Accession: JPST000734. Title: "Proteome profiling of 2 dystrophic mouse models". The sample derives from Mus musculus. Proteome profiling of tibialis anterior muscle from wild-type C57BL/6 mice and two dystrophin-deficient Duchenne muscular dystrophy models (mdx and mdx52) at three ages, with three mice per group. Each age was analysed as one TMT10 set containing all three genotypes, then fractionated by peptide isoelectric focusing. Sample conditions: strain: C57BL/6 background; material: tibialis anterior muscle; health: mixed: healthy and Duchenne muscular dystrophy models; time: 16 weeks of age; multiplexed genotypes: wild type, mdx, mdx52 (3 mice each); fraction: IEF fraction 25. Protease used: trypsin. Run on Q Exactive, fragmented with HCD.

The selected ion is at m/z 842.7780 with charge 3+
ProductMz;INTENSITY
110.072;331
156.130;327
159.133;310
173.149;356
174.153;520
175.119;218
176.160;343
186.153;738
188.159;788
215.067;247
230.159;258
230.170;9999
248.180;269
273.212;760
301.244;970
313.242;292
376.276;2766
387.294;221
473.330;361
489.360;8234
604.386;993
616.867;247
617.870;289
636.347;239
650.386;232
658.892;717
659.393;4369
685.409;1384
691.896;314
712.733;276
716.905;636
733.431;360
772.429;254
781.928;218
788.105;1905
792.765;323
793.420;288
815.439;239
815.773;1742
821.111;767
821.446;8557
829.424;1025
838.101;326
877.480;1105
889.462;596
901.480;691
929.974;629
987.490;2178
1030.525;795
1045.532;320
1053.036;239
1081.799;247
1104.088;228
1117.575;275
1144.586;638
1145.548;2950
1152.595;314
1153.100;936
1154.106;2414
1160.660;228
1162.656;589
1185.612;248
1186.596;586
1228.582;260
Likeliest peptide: [TMT6plex]-NLK[Succinyl]SEEDM[Oxidation]K[TMT6plex]GSEDLK[TMT6plex] - highly likely, 90%
PTMs: a TMT 6/10/11-plex tag on the N-terminus, succinylation on K3, oxidation on M8, a TMT 6/10/11-plex tag on K9 and a TMT 6/10/11-plex tag on K15
Calculated mass: 2525.3139 Da
Intensity explained: 55%
Cleavages seen: 11 of 14
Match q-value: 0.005
Taxon: Mus musculus
Precursor neutral mass: 2525.312 Da
Assignments: [(376.276, "y1"), (489.360, "y2"), (604.386, "y3"), (733.431, "y4"), (877.480, "y6"), (617.870, "y7++"), (685.409, "b3"), (772.429, "b4"), (901.480, "b5"), (1030.525, "b6"), (1145.548, "b7"), (1228.582, "b8-CH4SO"), (821.446, "precursor-CH4SO+++"), (230.170, "whole tag")]